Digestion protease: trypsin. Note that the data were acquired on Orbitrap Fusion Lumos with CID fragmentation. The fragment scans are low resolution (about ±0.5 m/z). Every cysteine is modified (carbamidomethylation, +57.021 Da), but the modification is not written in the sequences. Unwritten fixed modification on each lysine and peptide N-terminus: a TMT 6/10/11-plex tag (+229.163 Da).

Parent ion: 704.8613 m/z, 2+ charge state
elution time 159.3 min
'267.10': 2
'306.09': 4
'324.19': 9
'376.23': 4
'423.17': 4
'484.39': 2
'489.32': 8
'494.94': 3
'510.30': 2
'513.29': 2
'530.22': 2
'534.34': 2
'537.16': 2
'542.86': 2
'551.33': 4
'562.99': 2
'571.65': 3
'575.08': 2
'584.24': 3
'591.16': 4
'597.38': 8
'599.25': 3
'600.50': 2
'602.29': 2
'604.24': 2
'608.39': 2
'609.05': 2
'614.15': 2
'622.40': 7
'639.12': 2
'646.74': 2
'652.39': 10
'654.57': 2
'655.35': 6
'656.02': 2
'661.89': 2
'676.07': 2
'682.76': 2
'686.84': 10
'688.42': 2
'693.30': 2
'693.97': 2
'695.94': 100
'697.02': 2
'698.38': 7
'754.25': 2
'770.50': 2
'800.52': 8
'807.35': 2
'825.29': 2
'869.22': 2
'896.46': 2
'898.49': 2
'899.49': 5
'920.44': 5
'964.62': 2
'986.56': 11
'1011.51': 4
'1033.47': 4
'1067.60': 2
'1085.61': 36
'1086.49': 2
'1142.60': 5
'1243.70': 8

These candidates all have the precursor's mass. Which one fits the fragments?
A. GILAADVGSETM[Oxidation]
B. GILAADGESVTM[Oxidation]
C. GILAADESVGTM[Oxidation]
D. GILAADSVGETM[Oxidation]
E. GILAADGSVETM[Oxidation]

The answer is C, GILAADESVGTM[Oxidation]. Matched ions (b and y): 12 for A, 11 for B, 17 for C, 11 for D and 12 for E.

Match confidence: very strong
Ion assignments:
precursor-18^2	695.94
b9	1085.61
b8	986.56
y3	324.19
b11	1243.70
b5	655.35
b10	1142.60
b7	899.49
y4	423.17
y3-18	306.09
y8	825.29
y6	639.12
y5	510.30
b6	770.50
y9	896.46
b9-18	1067.60
b9 isotope	1086.49
y2	267.10